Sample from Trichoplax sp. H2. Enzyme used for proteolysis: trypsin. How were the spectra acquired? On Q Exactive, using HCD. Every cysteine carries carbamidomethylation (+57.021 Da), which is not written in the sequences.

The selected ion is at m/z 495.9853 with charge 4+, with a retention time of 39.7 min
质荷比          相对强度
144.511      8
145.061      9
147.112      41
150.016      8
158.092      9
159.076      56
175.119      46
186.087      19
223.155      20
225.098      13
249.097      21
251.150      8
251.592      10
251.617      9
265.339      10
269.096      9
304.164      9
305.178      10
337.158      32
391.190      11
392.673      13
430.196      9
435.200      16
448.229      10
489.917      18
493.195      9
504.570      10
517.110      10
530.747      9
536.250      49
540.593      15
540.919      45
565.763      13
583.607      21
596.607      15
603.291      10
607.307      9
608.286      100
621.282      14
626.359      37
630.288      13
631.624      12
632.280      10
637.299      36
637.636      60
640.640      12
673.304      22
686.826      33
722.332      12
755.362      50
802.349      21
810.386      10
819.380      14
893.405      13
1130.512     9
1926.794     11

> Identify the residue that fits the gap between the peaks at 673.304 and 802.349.
For a gap of 129.045, the match is glutamate (E), with residue mass 129.043.

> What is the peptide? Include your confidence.
ASGQQHIEAEKEHTMER
ID confidence: 99%

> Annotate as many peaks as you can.
y1 +R = 175.119 | y2 +E = 304.164 | y3 +M = 435.200 | y4 +T = 536.250 | y5 +H = 673.304 | y5(2+) = 337.158 | y6 +E = 802.349 | y9 +AEK = 1130.512 | y9(2+) = 565.763 | y10(2+) +E = 630.288 | y11(2+) +I = 686.826 | y12(2+) +H = 755.362 | y13(2+) +Q = 819.380 | y15(3+) +GQ = 608.286 | y16(3+) +S = 637.299 | b2 +AS = 159.076 | y1-NH3 = 158.092 | y6-H2O(2+) = 392.673 | y10-H2O(2+) = 621.282 | y13-H2O(2+) = 810.386 | internal-SG = 145.061 | internal-GQ = 186.087 | internal-HI-CO = 223.155 | internal-HI = 251.150 | y16(3+) iso1 = 637.636

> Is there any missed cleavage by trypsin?
1, namely after K11.